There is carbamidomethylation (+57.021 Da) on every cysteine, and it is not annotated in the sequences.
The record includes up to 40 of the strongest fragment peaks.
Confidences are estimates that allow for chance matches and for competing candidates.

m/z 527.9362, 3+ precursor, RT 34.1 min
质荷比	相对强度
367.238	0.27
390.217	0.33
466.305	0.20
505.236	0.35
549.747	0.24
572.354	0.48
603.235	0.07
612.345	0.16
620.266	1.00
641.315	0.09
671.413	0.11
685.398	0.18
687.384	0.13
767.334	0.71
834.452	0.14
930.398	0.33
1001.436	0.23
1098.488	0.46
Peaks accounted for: 505.236 (y4); 620.266 (y5 +N[Deamidated]); 767.334 (y6 +F); 930.398 (y7 +Y); 1001.436 (y8 +A); 1098.488 (y9 +P); 549.747 (y9++); 603.235 (y5-NH3); 367.238 (b4-H2O); 466.305 (b5-H2O)
Proposed sequence: AVITVPAYFN[Deamidated]DSQR [98%]
Modified residues: deamidation on N10 | Calculated mass: 1580.7835 Da | Mass error: +2.1 ppm | Share of listed intensity explained: 71% | Bonds covered: 6 of 13 | Observed mass: 1580.787 Da

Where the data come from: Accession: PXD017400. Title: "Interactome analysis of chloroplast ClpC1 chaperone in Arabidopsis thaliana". Species of origin: Arabidopsis thaliana. Recorded for this sample: material: rosette leaf, StrepTactin affinity eluate. For digestion, trypsin was used. The instrument was Q Exactive.